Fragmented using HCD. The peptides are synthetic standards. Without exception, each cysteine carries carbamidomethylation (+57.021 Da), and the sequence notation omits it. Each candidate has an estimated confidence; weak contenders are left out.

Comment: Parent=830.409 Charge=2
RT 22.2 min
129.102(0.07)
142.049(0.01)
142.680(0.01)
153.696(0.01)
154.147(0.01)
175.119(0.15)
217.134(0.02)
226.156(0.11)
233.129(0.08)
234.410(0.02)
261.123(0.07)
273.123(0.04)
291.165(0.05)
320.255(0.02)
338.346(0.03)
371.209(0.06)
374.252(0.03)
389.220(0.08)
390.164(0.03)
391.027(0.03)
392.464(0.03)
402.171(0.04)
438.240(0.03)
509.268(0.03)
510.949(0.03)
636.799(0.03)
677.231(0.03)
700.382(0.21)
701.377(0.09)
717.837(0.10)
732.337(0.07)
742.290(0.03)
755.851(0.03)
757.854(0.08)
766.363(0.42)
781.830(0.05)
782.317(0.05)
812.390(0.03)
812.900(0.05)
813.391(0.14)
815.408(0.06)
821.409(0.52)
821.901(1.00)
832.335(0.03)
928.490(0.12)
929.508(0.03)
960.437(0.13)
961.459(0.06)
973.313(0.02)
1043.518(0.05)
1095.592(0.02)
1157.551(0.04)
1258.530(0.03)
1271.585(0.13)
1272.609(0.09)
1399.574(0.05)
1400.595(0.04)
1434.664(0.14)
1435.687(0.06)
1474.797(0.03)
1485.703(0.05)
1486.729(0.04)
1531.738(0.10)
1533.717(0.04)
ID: KPYNNDIDYYAKR
Confidence in the match: 99%
Not ruled out: none
PTMs: none; Chemical formula: C75H110N20O23; Bond coverage: 10 of 12; Precursor neutral mass: 1658.803 Da; Order taken from the database: A11-K12
Ion assignments:
175.119  y1 +R
374.252  y3 +AK
700.382  y5 +YY
815.408  y6 +D
928.490  y7 +I
1043.518  y8 +D
1157.551  y9 +N
1271.585  y10 +N
1434.664  y11 +Y
717.837  y11^2
1531.738  y12 +P
766.363  y12^2
226.156  b2 +KP
389.220  b3 +Y
732.337  b6 +NND
960.437  b8 +ID
1485.703  b12
757.854  y12-NH3^2
371.209  b3-H2O
821.409  precursor-H2O^2
821.901  precursor-NH3^2
233.129  int PY-CO
261.123  int PY